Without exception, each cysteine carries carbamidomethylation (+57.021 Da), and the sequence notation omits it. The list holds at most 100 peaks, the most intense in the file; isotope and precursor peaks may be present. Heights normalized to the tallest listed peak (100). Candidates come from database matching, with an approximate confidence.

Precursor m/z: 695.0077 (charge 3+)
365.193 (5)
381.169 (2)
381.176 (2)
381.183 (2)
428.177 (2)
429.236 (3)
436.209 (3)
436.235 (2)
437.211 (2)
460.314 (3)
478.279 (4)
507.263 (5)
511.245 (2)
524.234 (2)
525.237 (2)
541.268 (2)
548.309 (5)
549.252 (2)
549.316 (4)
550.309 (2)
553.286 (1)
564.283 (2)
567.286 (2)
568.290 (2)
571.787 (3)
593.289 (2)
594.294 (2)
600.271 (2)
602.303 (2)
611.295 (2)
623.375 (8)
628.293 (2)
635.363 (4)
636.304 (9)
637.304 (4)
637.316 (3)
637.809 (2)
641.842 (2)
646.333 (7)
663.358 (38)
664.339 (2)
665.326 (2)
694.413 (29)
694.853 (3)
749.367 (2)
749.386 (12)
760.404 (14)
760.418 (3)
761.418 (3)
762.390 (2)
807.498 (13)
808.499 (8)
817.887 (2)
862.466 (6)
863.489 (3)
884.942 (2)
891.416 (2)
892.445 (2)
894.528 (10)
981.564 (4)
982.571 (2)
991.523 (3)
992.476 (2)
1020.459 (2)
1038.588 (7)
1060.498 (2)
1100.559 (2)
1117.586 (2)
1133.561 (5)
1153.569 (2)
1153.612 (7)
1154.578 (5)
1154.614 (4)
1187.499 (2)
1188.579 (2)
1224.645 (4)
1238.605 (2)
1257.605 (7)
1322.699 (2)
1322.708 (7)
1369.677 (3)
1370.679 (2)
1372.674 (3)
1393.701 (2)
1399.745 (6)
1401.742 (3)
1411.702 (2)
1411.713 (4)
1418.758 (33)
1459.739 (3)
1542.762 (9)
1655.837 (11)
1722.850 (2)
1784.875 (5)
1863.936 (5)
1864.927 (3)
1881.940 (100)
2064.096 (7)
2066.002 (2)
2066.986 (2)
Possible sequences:
* SNPELMQ[Deamidated]KYELLEMQTK - 99%
Modified residues: deamidation on Q7 | Precursor error: -0.0 ppm | Cleavages seen: 12 of 16 | Source protein: Zinc metalloprotease (D1632_04510, A0A3M7LD45) | Residues: 56-72 | Neutral mass: 2082.001 Da
Annotated peaks: y4 = 507.263, y5 = 636.304, y6 = 749.386, y7 = 862.466, y8 = 991.523, y9 = 1154.578, y10++ = 641.842, y11 = 1411.713, y12 = 1542.762, y13 = 1655.837, y14 = 1784.875, y15 = 1881.940, b4 = 428.177, b5 = 541.268, y11-H2O = 1393.701, y15-H2O = 1863.936, b5-NH3 = 524.234, int(PELMQ[Deamidated]) = 600.271, b5-NH3 M+1 = 525.237, y5 M+1 = 637.304, y15-H2O M+1 = 1864.927

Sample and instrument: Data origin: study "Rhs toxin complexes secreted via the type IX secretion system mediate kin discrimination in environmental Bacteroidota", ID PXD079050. Origin (species): Chryseobacterium nematophagum. Conditions of this sample: material: culture supernatant (secreted proteins); genotype: wild type; time: overnight culture; extract: TCA precipitation. Cleavage enzyme: trypsin. Instrument for these spectra: timsTOF HT.